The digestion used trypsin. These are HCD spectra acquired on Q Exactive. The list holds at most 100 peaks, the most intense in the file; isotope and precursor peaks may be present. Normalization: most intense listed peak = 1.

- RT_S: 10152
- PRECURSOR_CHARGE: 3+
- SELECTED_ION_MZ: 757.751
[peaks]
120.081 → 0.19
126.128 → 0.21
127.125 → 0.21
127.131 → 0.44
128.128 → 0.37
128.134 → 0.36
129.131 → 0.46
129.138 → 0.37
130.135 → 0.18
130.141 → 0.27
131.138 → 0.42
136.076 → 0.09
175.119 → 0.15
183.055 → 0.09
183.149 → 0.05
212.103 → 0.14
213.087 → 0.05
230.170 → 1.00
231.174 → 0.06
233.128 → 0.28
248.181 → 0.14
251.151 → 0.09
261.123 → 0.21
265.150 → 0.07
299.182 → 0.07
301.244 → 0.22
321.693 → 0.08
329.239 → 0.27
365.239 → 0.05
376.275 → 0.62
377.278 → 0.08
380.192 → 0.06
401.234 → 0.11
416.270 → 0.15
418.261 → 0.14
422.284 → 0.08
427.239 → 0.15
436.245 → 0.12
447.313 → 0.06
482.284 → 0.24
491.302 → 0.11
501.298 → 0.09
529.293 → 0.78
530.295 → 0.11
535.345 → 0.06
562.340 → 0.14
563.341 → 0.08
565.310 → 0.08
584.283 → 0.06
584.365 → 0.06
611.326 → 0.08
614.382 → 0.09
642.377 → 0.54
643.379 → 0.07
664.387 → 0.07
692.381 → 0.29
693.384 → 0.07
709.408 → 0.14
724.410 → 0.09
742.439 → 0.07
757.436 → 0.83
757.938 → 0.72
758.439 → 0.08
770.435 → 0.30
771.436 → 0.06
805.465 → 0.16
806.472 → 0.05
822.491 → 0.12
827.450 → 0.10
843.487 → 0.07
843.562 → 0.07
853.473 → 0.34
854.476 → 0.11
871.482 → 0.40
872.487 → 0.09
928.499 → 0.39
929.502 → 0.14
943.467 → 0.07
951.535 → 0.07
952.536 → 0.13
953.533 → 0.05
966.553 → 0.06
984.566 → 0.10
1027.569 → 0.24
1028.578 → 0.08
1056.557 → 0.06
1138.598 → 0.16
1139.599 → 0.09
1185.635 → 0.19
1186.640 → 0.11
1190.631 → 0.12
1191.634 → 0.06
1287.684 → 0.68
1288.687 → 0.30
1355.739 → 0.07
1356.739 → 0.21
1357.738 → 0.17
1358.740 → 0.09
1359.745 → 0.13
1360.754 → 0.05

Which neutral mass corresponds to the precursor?
Multiplying (m/z − 1.00728) by 3 gives a neutral mass of 2270.231 Da.

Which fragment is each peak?
175.119 (y1) | 482.284 (y4) | 611.326 (y5) | 724.410 (y6) | 436.245 (y7^2) | 928.499 (y8) | 1027.569 (y9) | 1190.631 (y10) | 1287.684 (y11) | 401.234 (b2) | 529.293 (b3) | 642.377 (b4) | 770.435 (b5) | 871.482 (b6) | 984.566 (b7) | 427.239 (y7-18^2) | 692.381 (y12-17^2) | 853.473 (b6-18) | 966.553 (b7-18) | 501.298 (a3) | 614.382 (a4) | 742.439 (a5) | 843.487 (a6) | 233.128 (internal PY-28) | 251.151 (internal HI) | 261.123 (internal PY) | 380.192 (internal LEH) | 120.081 (Imm-F) | 136.076 (Imm-Y) | 230.170 (whole tag) | 126.128 (tag reporter) | 127.125 (tag reporter) | 127.131 (tag reporter) | 128.128 (tag reporter) | 128.134 (tag reporter) | 129.131 (tag reporter) | 129.138 (tag reporter) | 130.135 (tag reporter) | 130.141 (tag reporter) | 131.138 (tag reporter) | 231.174 (whole tag 13C) | 530.295 (b3 13C) | 643.379 (b4 13C) | 771.436 (b5 13C) | 854.476 (b6-18 13C) | 872.487 (b6 13C) | 929.502 (y8 13C) | 1028.578 (y9 13C) | 1191.634 (y10 13C) | 1288.687 (y11 13C)

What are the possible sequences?
[TMT6plex]-GNQLQTLPYVGFLEHIGR (99%)

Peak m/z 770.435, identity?
mz=770.435; ion=b5; description=the first 5 residues (GNQLQ), charge 1+

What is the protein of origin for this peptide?
SLIT and NTRK-like protein 6 (SLITRK6, Q9H5Y7), residues 192 to 209.

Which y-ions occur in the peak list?
y1, y4, y5, y6, y7, y8, y9, y10 and y11.

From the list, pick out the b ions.
b2, b3, b4, b5, b6 and b7.